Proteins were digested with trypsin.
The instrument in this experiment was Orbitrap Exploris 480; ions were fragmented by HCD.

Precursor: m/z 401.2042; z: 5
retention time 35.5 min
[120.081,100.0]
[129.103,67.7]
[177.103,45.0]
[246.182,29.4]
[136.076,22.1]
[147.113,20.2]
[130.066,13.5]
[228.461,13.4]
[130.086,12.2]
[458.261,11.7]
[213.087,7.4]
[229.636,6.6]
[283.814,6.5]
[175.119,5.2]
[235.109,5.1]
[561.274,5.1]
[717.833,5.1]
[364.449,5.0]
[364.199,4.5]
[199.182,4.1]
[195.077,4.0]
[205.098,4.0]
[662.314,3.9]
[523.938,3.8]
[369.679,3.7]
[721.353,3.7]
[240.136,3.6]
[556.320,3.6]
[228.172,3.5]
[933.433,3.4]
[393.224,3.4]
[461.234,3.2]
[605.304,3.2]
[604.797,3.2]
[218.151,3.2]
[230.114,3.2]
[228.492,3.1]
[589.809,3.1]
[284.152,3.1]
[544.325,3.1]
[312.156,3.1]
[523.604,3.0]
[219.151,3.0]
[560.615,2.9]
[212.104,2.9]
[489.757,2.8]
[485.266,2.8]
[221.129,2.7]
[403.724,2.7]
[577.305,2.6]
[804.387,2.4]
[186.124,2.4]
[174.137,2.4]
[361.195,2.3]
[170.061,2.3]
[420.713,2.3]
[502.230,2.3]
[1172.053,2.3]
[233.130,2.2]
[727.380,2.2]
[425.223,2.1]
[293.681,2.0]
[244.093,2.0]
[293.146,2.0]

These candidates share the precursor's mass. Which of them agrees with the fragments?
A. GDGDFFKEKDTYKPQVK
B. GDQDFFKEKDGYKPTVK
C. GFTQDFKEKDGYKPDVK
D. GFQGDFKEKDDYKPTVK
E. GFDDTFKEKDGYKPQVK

The answer is C, GFTQDFKEKDGYKPDVK. Matched b and y ions stand at 3 for A, 2 for B, 12 for C, 3 for D and 3 for E.

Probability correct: 0.99
Assignments: y1 +K 147.113 | y2 +V 246.182 | y4 +PD 458.261 | y4^2 229.636 | y5^2 +K 293.681 | y7^2 +GY 403.724 | y8^2 +D 461.234 | y10^2 +EK 589.809 | y12^2 +FK 727.380 | y12^3 485.266 | y13^3 +D 523.604 | b2 +GF 205.098 | y1-H2O 129.103 | y1-NH3 130.086 | y2-H2O 228.172 | a2 177.103 | int. TQ-H2O 212.104 | int. PD 213.087 | int. TQ 230.114 | int. QD 244.093 | int. PDV 312.156 | F immonium 120.081 | Y immonium 136.076 | y13^3+i 523.938